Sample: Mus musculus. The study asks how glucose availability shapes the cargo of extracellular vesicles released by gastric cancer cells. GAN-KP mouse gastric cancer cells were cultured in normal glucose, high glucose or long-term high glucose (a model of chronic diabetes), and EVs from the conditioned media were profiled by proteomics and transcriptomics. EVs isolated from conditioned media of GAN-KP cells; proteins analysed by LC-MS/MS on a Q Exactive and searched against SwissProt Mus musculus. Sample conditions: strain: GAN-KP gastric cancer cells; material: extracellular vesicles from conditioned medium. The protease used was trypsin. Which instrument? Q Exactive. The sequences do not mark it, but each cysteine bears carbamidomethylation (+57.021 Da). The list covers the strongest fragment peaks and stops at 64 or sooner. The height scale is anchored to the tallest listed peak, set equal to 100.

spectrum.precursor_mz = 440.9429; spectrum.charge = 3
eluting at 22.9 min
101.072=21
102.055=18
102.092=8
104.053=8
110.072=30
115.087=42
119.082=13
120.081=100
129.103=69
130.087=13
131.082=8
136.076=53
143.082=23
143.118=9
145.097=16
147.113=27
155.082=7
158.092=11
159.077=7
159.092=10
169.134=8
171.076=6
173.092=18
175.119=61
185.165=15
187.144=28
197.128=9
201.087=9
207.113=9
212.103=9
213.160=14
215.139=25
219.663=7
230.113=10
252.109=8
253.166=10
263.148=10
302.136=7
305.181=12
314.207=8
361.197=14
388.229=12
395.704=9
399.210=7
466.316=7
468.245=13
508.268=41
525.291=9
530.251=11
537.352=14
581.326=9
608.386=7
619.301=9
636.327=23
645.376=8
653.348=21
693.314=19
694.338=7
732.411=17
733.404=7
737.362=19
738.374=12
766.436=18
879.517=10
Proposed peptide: KTLVLLGAHGVGR (confidence 0.99)
Theoretical neutral mass: 1319.8038 Da
Explained intensity: 23%
Bonds covered: 6 of 12
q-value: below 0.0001
Annotation: 175.12 (y_1), 508.27 (y_5-17), 110.07 (imm(H)), 636.33 (y_7-17), 653.35 (y_7), 766.44 (y_8), 388.23 (y_4), 158.09 (y_1-17), 263.15 (y_5^2+), 879.52 (y_9), 525.29 (y_5), 314.21 (internal TLV)